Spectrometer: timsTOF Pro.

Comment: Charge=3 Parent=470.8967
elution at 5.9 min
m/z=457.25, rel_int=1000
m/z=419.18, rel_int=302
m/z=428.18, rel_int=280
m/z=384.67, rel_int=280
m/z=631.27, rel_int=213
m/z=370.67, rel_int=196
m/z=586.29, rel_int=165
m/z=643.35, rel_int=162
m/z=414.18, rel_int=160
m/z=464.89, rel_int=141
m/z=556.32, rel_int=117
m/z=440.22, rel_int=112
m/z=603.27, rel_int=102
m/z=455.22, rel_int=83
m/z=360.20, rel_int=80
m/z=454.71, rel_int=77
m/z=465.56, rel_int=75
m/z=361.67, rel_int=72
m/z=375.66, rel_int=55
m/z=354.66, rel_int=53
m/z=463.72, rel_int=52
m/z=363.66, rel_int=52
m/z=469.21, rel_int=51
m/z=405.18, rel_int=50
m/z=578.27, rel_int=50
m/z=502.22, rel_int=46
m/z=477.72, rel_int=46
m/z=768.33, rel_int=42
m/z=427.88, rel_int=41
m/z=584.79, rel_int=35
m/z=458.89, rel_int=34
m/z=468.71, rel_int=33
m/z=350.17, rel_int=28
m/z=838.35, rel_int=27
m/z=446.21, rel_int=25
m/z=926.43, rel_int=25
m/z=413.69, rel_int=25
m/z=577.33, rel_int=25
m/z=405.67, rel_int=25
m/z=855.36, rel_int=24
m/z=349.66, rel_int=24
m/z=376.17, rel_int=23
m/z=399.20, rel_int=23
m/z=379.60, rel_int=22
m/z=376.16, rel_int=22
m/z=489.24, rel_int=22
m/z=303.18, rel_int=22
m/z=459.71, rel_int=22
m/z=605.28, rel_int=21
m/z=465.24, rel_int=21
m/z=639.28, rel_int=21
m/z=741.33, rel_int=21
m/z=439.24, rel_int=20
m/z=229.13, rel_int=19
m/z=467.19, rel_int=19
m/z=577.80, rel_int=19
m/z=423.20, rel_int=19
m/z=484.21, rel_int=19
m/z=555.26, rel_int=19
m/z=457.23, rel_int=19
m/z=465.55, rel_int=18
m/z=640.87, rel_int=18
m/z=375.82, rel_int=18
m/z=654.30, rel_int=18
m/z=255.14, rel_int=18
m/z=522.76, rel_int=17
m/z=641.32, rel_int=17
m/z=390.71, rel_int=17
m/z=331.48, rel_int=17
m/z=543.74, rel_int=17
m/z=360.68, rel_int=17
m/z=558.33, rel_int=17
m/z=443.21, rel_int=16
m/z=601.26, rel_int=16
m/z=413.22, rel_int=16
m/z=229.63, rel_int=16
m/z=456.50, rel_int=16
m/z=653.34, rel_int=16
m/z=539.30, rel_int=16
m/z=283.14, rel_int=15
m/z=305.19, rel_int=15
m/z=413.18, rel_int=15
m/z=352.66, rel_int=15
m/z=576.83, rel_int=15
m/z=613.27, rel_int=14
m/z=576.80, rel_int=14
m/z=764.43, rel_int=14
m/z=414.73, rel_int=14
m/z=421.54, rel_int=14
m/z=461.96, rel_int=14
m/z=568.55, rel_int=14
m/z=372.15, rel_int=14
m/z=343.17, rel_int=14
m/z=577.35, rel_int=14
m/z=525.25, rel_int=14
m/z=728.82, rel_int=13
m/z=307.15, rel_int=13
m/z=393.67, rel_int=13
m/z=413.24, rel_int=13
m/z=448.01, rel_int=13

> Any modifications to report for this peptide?
Nope.

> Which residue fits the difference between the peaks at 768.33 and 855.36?
Spacing 87.03 -> serine (S), residue mass 87.03.

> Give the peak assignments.
* 229.13 = y4++
* 303.18 = y2
* 343.17 = y3-NH3
* 360.20 = y3
* 375.66 = b6-H2O++
* 376.16 = b6-NH3++
* 384.67 = b6++
* 390.71 = y7++
* 419.18 = b7-H2O++
* 427.88 = y11+++
* 428.18 = b7++
* 439.24 = y4-H2O
* 440.22 = y4-NH3
* 457.25 = y4
* 464.89 = p-H2O+++
* 468.71 = b8-H2O++
* 477.72 = b8++
* 484.21 = b4-H2O
* 502.22 = b4
* 539.30 = y5-NH3
* 556.32 = y5
* 576.80 = y10++
* 603.27 = a5
* 613.27 = b5-H2O
* 631.27 = b5
* 641.32 = y11++
* 643.35 = y6
* 768.33 = b6
* 855.36 = b7

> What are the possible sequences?
EERSEHSVPGQR
Estimated confidence: 0.99